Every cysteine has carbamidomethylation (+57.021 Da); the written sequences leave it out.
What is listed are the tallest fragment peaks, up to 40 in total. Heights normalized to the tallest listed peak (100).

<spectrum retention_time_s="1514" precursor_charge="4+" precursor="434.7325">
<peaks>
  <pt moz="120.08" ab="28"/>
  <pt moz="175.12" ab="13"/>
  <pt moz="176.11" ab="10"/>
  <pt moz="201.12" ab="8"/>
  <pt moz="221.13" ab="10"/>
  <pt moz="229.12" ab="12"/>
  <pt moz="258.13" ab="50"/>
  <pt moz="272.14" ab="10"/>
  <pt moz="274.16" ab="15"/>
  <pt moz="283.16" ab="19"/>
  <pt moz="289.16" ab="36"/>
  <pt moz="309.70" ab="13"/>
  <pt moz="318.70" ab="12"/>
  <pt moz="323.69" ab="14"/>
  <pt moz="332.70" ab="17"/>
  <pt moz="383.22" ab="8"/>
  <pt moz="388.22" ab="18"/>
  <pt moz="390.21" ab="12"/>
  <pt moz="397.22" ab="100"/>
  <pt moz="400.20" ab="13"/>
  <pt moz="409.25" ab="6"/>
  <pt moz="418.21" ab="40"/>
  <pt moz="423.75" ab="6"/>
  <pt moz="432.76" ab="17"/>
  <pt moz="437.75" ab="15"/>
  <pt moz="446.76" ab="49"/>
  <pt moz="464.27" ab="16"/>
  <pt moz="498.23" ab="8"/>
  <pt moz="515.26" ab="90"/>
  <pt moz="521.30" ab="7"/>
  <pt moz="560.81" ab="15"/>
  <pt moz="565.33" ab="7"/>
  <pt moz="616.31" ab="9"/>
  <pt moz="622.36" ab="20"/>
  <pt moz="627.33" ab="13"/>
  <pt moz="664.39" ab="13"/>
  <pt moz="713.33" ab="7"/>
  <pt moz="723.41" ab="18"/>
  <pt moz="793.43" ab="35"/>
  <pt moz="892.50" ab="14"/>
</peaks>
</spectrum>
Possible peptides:
#1 RIGHTVEVLDTPENR | almost certain
Chemical formula: C73H122N24O25
Intensity explained: 78%
Cleavages seen: 10 of 14
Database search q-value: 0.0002
From protein: Large ribosomal subunit protein uL30 (rpmD, Q889V3)
Precursor neutral mass: 1734.901 Da
Peak annotations: 175.12 y1 | 201.12 int TV | 229.12 int VE | 258.13 y4²⁺ | 272.14 y2-NH3 | 274.16 b5-H2O²⁺ | 283.16 b5²⁺ | 289.16 y2 | 323.69 b6-H2O²⁺ | 332.70 b6²⁺ | 388.22 b7-H2O²⁺ | 397.22 b7²⁺ | 400.20 y3-H2O | 418.21 y3 | 437.75 b8-H2O²⁺ | 446.76 b8²⁺ | 464.27 b4 | 498.23 y4-NH3 | 515.26 y4 | 560.81 b10²⁺ | 565.33 b5 | 616.31 y5 | 664.39 b6 | 713.33 y6-H2O | 793.43 b7 | 892.50 b8

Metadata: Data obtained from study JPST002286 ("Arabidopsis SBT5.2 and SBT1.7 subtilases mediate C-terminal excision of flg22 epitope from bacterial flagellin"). Sample conditions: organism: Arabidopsis thaliana; strain: Columbia; material: submerged culture medium; genotype: wild type; medium: B5 liquid medium with 1% sucrose; extract: Lys-C/trypsin digest. Digestion of the proteins employed trypsin. The fragmentation method was HCD, and the measurements were made on Q Exactive.